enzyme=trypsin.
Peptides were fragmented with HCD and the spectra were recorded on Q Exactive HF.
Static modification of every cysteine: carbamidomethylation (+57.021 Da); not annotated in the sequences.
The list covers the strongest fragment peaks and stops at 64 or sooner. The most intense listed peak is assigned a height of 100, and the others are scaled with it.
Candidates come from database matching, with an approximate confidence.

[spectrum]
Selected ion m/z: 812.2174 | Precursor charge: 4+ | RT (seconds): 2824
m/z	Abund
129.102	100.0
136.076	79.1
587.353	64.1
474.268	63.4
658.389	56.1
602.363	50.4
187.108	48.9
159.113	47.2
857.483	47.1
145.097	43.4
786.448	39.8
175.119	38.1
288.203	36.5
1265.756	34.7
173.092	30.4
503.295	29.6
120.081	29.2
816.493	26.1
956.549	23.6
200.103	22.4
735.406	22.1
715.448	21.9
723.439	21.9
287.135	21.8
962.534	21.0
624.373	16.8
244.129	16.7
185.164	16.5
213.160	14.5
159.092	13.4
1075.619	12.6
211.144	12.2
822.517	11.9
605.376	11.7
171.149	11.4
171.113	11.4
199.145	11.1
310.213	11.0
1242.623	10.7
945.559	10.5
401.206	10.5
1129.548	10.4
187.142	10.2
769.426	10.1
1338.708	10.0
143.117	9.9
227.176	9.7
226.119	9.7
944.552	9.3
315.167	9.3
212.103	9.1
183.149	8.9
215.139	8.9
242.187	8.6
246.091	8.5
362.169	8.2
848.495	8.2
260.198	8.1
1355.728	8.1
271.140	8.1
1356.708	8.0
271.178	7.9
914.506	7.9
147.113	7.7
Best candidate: IKEATNAQTGDLLLVVADKPLVVAQALGELR
Probability correct: 90%
Not ruled out: none close
Modified residues: none
Monoisotopic mass: 3244.8395 Da
Mass error: +0.3 ppm
Explained intensity: 35%
Bond coverage: 13 of 30
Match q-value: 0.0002
Measured neutral mass: 3244.840 Da
Order not fixed by the main ion series: I1-K2, E3-D11, L14-K19, P20-V22, G28-E29
Peak labels: y1 = 175.12; b2 = 242.19; int. AQA = 271.14; y2-NH3 = 271.18; y2 = 288.20; int. PLV = 310.21; int. ADK = 315.17; y4 = 474.27; y5 = 587.35; y12-H2O^2 = 624.37; y6 = 658.39; y7-NH3 = 769.43; y7 = 786.45; y8 = 857.48; y9 = 956.55; b11 = 1129.55; b12 = 1242.62; y12 = 1265.76; b13 = 1355.73
Likely interfering peptide: TANMLFGKEWDELTKEELYQTLVNTIR [z=4] - b2 = 173.09; b3 = 287.14; y4 = 503.30; y5 = 602.36; y6 = 715.45; y7 = 816.49; y8 = 944.55